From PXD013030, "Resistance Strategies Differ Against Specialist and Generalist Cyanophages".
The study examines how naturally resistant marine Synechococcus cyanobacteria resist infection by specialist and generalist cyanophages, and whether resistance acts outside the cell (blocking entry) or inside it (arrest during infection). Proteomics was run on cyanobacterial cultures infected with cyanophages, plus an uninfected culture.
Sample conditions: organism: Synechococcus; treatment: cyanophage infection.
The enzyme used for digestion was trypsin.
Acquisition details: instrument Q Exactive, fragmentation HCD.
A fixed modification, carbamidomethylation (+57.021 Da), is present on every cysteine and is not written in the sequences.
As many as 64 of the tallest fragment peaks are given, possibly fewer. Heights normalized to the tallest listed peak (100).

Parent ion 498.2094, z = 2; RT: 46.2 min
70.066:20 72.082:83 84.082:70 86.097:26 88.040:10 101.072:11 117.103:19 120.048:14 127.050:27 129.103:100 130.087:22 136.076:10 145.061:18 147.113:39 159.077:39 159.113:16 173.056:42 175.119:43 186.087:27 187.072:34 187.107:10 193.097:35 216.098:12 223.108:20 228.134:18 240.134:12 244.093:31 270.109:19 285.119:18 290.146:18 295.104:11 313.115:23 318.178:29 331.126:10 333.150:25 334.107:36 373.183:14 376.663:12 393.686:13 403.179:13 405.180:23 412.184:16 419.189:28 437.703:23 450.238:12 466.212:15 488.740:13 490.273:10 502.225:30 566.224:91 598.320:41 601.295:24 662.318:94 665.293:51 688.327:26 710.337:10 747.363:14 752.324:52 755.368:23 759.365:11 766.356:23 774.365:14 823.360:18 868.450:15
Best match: GDASVM[Oxidation]EDR
Conf.: 99%
Modified residues: oxidation on M6 | Calculated mass: 994.4026 Da | Precursor error: +1.7 ppm | Backbone bonds with an ion: 7 of 8 | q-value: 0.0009 | Specificity: one end was not made by the enzyme | Order taken from the database: G1-D2
Annotated peaks: 72.08 = imm V, 88.04 = imm D, 145.06 = a2, 173.06 = b2, 175.12 = y1, 216.10 = a3, 244.09 = b3, 290.15 = y2, 313.12 = b4-H2O, 331.13 = b4, 333.15 = y5 2+, 376.66 = y6 2+, 403.18 = y7-H2O 2+, 405.18 = ASVM[Oxidation] internal, 412.18 = y7 2+, 419.19 = y3, 466.21 = precursor-CH4SO 2+, 502.23 = y4-CH4SO, 566.22 = y4, 601.30 = y5-CH4SO, 665.29 = y5, 688.33 = y6-CH4SO, 752.32 = y6, 759.37 = y7-CH4SO, 823.36 = y7